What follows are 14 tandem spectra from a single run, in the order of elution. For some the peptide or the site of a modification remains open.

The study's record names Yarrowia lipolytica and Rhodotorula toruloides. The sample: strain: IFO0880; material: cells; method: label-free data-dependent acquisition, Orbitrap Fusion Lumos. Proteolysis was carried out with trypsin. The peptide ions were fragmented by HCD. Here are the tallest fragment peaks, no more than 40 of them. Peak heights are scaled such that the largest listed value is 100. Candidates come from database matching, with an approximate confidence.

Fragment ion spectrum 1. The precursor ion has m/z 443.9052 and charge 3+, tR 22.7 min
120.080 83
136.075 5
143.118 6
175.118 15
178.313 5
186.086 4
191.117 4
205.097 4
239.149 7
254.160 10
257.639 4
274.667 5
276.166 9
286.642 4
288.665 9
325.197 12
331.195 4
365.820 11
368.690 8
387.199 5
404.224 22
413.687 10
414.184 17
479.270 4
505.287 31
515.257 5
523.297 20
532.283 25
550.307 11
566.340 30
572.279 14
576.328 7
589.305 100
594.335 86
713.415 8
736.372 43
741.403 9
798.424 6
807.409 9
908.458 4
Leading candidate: RPAPTAFGQQTR, firm
Calculated mass: 1328.6949 Da
Mass error: -0.9 ppm
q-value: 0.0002
Fragment ions:
175.118: y(1)
276.166: y(2)
404.224: y(3)
532.283: y(4)
589.305: y(5)
736.372: y(6)
368.690: y(6)++
807.409: y(7)
908.458: y(8)
254.160: b(2)
325.197: b(3)
523.297: b(5)
594.335: b(6)
741.403: b(7)
798.424: b(8)
387.199: y(3)-NH3
515.257: y(4)-NH3
257.639: y(4)-H2O++
572.279: y(5)-NH3
286.642: y(5)-NH3++
505.287: b(5)-H2O
576.328: b(6)-H2O
288.665: b(6)-H2O++
566.340: a(6)
186.086: int GQ
205.097: int FG
120.080: F immonium

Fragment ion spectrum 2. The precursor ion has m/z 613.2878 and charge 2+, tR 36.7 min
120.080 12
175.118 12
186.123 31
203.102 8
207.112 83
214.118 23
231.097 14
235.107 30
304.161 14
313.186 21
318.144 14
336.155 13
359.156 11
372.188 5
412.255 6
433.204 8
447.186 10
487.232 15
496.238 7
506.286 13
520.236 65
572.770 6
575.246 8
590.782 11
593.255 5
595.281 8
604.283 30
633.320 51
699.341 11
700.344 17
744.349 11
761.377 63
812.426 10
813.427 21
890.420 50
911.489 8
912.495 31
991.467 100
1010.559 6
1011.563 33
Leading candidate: SFTEQISEER, firm
Calculated mass: 1224.5622 Da
Mass error: -1.0 ppm
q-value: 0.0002
Fragment ions:
175.118: y(1)
304.161: y(2)
433.204: y(3)
520.236: y(4)
633.320: y(5)
761.377: y(6)
890.420: y(7)
991.467: y(8)
496.238: y(8)++
235.107: b(2)
336.155: b(3)
593.255: b(5)
744.349: y(6)-NH3
372.188: y(6)-H2O++
487.232: y(8)-H2O++
318.144: b(3)-H2O
447.186: b(4)-H2O
575.246: b(5)-H2O
207.112: a(2)
604.283: p-H2O++
203.102: int TE-CO
231.097: int TE
359.156: int TEQ
120.080: F immonium

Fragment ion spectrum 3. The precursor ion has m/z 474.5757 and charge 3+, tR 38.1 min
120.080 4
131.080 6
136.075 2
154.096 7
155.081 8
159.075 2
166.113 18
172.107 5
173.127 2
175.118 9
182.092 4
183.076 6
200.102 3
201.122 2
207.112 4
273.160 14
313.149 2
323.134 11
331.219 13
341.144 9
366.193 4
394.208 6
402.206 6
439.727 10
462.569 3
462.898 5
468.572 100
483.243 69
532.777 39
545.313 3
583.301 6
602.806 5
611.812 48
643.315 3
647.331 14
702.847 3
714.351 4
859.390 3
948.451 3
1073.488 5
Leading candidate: QAGTVSFADVDRR, firm
Calculated mass: 1420.7059 Da
Mass error: -0.4 ppm
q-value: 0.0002
Fragment ions:
175.118: y(1)
331.219: y(2)
166.113: y(2)++
545.313: y(4)
273.160: y(4)++
366.193: y(6)++
439.727: y(7)++
483.243: y(8)++
532.777: y(9)++
583.301: y(10)++
611.812: y(11)++
647.331: y(12)++
200.102: b(2)
643.315: y(5)-NH3
714.351: y(6)-NH3
948.451: y(8)-NH3
602.806: y(11)-H2O++
182.092: b(2)-H2O
183.076: b(2)-NH3
341.144: b(4)-NH3
859.390: b(9)-H2O
1073.488: b(11)-H2O
172.107: a(2)
468.572: p-H2O+++
131.080: int GT-CO
159.075: int GT
173.127: int TV-CO
201.122: int TV
120.080: F immonium

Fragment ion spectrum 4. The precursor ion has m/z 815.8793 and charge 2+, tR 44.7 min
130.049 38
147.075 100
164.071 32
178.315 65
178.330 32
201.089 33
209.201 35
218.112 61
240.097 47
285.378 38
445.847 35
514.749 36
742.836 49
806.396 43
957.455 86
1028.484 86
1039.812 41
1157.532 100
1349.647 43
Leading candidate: GM(ox)YHPLLEAEQQAQ, good
Calculated mass: 1629.7457 Da
Mass error: -1.0 ppm
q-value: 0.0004
Fragment ions:
147.075: y(1)
218.112: y(2)
957.455: b(8)
1028.484: b(9)
514.749: b(9)++
1157.532: b(10)
742.836: b(13)++
130.049: y(1)-NH3
201.089: y(2)-NH3
1349.647: b(12)-CH4SO

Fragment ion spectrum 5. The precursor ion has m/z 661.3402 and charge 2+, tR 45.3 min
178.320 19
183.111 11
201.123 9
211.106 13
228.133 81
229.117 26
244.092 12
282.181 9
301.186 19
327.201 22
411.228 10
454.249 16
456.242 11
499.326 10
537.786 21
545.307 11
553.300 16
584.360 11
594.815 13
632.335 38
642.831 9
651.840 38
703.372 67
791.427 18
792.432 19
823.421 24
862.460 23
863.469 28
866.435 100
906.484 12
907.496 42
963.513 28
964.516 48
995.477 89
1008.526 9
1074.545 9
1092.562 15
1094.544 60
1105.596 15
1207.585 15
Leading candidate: LNVEYASAEAVR, firm
Calculated mass: 1320.6674 Da
Mass error: -1.2 ppm
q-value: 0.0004
Fragment ions:
545.307: y(5)
632.335: y(6)
703.372: y(7)
866.435: y(8)
995.477: y(9)
1094.544: y(10)
228.133: b(2)
327.201: b(3)
456.242: b(4)
211.106: b(2)-NH3
Another precursor seems to contribute: LDQTAEYVVGPK (2+, m/z 660.35): b(2) 229.117, y(3) 301.186, y(5) 499.326, y(7) 791.427, y(8) 862.460, y(9) 963.513

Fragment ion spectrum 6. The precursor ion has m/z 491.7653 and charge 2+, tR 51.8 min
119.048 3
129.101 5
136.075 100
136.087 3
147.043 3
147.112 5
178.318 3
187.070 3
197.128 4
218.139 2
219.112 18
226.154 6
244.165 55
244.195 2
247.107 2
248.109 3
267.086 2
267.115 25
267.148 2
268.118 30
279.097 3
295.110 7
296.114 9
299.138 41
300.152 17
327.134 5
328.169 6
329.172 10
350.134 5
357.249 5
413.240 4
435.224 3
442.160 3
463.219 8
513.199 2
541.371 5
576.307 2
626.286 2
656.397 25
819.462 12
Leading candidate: YYDALIPK, firm
Calculated mass: 981.5171 Da
Mass error: -1.1 ppm
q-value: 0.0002
Fragment ions:
147.112: y(1)
244.165: y(2)
357.249: y(3)
541.371: y(5)
656.397: y(6)
819.462: y(7)
327.134: b(2)
442.160: b(3)
513.199: b(4)
626.286: b(5)
129.101: y(1)-H2O
226.154: y(2)-H2O
299.138: a(2)
187.070: int DA
279.097: int YD
350.134: int YDA
413.240: int DALI
463.219: int YDAL
136.075: Y immonium

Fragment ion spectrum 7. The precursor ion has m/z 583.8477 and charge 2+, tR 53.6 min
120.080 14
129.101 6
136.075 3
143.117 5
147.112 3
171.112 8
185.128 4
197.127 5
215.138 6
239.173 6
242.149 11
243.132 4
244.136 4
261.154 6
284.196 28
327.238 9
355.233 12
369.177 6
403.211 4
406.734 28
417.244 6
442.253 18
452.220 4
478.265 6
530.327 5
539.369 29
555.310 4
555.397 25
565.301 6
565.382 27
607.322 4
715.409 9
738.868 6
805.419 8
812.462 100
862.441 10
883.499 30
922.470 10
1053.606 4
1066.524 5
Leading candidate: LGIAPGQIGVGGK, firm
Calculated mass: 1165.6819 Da
Mass error: -0.9 ppm
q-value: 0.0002
Fragment ions:
147.112: y(1)
261.154: y(3)
417.244: y(5)
530.327: y(6)
715.409: y(8)
812.462: y(9)
406.734: y(9)++
883.499: y(10)
442.253: y(10)++
1053.606: y(12)
171.112: b(2)
284.196: b(3)
355.233: b(4)
129.101: y(1)-H2O
143.117: a(2)
327.238: a(4)
185.128: int IA
242.149: int QI

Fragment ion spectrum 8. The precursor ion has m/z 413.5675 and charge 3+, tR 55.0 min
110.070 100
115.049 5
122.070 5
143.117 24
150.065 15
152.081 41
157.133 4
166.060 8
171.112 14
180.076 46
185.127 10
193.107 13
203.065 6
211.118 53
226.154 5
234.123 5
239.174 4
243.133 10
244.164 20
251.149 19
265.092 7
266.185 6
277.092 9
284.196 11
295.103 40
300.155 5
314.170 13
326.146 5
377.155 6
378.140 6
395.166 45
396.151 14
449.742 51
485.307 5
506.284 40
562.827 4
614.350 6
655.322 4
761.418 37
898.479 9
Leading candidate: GGIIHFEIQPK, firm
Calculated mass: 1237.6819 Da
Mass error: -1.0 ppm
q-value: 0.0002
Fragment ions:
244.164: y(2)
485.307: y(4)
614.350: y(5)
761.418: y(6)
898.479: y(7)
449.742: y(7)++
506.284: y(8)++
562.827: y(9)++
115.049: b(2)
226.154: y(2)-H2O
284.196: int GII
110.070: H immonium

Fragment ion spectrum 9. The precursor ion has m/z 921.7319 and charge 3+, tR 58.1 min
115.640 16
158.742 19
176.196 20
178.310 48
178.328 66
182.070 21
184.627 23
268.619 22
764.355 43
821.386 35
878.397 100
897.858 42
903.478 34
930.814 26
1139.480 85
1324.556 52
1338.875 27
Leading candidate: SASVGGVGGGFGGMGNFGQGGM(ox)GGGSTSEQR, tentative
Fragment ions:
764.355: y(7)
821.386: y(8)
878.397: y(9)
1139.480: y(12)
1324.556: y(14)

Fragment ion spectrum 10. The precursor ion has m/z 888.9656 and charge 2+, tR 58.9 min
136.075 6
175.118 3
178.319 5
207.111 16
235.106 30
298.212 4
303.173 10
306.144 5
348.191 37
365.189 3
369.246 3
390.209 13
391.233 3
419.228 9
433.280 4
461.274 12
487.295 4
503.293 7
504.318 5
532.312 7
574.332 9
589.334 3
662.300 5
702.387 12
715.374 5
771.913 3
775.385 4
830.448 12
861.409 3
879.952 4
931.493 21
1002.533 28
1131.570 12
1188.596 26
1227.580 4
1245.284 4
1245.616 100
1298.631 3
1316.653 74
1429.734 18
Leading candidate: AYLLAGGEATQQALSGAR, firm
Calculated mass: 1775.9166 Da
Mass error: +0.0 ppm
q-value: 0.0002
Fragment ions:
175.118: y(1)
303.173: y(3)
390.209: y(4)
503.293: y(5)
574.332: y(6)
702.387: y(7)
830.448: y(8)
931.493: y(9)
1002.533: y(10)
1131.570: y(11)
1188.596: y(12)
1245.616: y(13)
1316.653: y(14)
1429.734: y(15)
715.374: y(15)++
771.913: y(16)++
235.106: b(2)
348.191: b(3)
461.274: b(4)
532.312: b(5)
589.334: b(6)
1298.631: y(14)-H2O
207.111: a(2)
433.280: a(4)
504.318: a(5)
879.952: p-H2O++
298.212: int LLA
136.075: Y immonium

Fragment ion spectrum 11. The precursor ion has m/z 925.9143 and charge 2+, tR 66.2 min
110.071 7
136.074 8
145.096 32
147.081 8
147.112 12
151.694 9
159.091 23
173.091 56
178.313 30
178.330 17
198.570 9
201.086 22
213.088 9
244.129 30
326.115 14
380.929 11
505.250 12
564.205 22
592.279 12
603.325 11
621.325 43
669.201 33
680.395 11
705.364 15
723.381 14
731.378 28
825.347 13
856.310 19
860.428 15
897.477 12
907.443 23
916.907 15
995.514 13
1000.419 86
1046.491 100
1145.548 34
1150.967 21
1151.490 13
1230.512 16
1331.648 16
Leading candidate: (pyro)-QHGEEYEFVQPFETK, good
Calculated mass: 1849.8159 Da
Mass error: -1.0 ppm
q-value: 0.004
Fragment ions:
147.112: y(1)
621.325: y(5)
995.514: y(8)
564.205: b(5)
856.310: b(7)
1230.512: b(10)
603.325: y(5)-H2O
731.378: y(6)-H2O
916.907: p-H2O++
110.071: H immonium
136.074: Y immonium

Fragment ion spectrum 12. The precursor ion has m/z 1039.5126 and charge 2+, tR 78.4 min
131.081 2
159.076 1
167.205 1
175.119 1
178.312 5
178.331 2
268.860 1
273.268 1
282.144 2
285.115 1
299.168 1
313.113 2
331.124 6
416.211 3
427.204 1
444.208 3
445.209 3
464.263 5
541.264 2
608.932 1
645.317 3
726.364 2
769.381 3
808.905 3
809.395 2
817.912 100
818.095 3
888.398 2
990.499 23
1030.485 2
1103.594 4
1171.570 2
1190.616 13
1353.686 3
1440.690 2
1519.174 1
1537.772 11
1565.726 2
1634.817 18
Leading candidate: SAGDLPPSYSLPSNLDAFAR, firm
Calculated mass: 2077.0116 Da
Mass error: -0.5 ppm
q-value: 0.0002
Fragment ions:
175.119: y(1)
464.263: y(4)
990.499: y(9)
1103.594: y(10)
1190.616: y(11)
1353.686: y(12)
1440.690: y(13)
1537.772: y(14)
769.381: y(14)++
1634.817: y(15)
817.912: y(15)++
159.076: b(2)
331.124: b(4)
444.208: b(5)
541.264: b(6)
888.398: b(9)
808.905: y(15)-H2O++
809.395: y(15)-NH3++
313.113: b(4)-H2O
131.081: a(2)
416.211: a(5)
282.144: int PPS
445.209: int PPSY

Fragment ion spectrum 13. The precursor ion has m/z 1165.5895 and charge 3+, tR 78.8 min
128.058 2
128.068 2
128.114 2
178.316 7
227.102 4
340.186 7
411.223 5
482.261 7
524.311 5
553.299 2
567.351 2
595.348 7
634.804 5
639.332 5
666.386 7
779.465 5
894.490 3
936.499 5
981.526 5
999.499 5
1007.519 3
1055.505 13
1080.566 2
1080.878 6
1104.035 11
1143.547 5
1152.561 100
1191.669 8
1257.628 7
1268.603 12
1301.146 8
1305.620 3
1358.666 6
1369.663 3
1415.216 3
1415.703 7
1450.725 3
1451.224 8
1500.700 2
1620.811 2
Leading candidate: LAAPEIAIDSPIPPPPQSSLMTPGDSHSGVVNSGR, good
Calculated mass: 3493.7511 Da
Mass error: -1.3 ppm
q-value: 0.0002
Fragment ions:
999.499: y(10)
1268.603: y(13)
634.804: y(13)++
1369.663: y(14)
1500.700: y(15)
1055.505: y(21)++
1104.035: y(22)++
1152.561: y(23)++
1257.628: y(25)++
1301.146: y(26)++
1358.666: y(27)++
1415.216: y(28)++
1450.725: y(29)++
482.261: b(5)
595.348: b(6)
666.386: b(7)
779.465: b(8)
894.490: b(9)
981.526: b(10)
1191.669: b(12)
1143.547: y(23)-H2O++
567.351: a(6)
227.102: int PE
340.186: int PEI
411.223: int APEI
524.311: int PEIAI
1451.224: y(29)++ isotope

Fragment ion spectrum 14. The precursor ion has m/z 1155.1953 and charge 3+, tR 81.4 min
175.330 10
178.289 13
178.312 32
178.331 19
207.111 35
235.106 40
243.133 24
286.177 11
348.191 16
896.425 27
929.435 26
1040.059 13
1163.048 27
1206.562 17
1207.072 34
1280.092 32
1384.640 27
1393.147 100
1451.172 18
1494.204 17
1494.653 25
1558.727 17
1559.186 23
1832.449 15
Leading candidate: SFLESDPEFSGLDFTPLSDSPAHHNGASWTSK, good
Calculated mass: 3462.5640 Da
Mass error: +0.0 ppm
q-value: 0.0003
Fragment ions:
1494.653: y(14)
896.425: y(17)++
1163.048: y(22)++
1206.562: y(23)++
1280.092: y(24)++
1494.204: y(28)++
1558.727: y(29)++
235.106: b(2)
348.191: b(3)
1393.147: b(26)++
1384.640: y(26)-NH3++
207.111: a(2)
243.133: int LE
1207.072: y(23)++ isotope